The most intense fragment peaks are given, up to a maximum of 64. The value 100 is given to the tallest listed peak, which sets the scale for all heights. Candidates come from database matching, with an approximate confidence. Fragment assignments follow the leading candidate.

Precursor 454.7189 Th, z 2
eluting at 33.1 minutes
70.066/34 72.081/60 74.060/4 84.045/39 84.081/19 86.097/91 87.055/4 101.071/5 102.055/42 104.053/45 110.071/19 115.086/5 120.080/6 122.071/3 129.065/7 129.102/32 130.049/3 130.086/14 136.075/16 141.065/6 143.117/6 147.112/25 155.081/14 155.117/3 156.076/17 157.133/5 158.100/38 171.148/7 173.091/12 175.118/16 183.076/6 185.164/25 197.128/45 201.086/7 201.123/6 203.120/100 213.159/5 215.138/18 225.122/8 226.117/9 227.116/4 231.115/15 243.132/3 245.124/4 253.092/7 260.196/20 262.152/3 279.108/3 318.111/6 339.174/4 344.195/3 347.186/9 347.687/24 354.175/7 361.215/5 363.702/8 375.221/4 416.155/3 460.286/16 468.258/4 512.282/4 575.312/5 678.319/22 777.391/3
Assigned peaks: y1 +R (175.118); y2 +S (262.152); y3 +V (361.215); y4 +V (460.286); y5 +D (575.312); y6 +C (678.319); y7 +V (777.391); b2 +MV (231.115); y2-NH3 (245.124); y3-NH3 (344.195); a2 (203.120); int(VCD) (318.111); imm. V (72.081); imm. M (104.053)
Candidate: MVCDVVSR
Confidence in the match: 0.99
Modified residues: none | Mass error: -2.5 ppm | Bonds covered: 7 of 7 | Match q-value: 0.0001 | Source protein: Guanine nucleotide-binding protein G(o) subunit alpha (GNAO1, P09471) | Residues: 106-113 | Species: Homo sapiens | Observed mass: 907.423 Da

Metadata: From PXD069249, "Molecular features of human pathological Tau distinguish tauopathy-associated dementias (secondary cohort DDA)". The specimen is from Homo sapiens. Proteins were subjected to digestion with trypsin. Spectra were acquired by HCD fragmentation; the instrument was Q Exactive HF.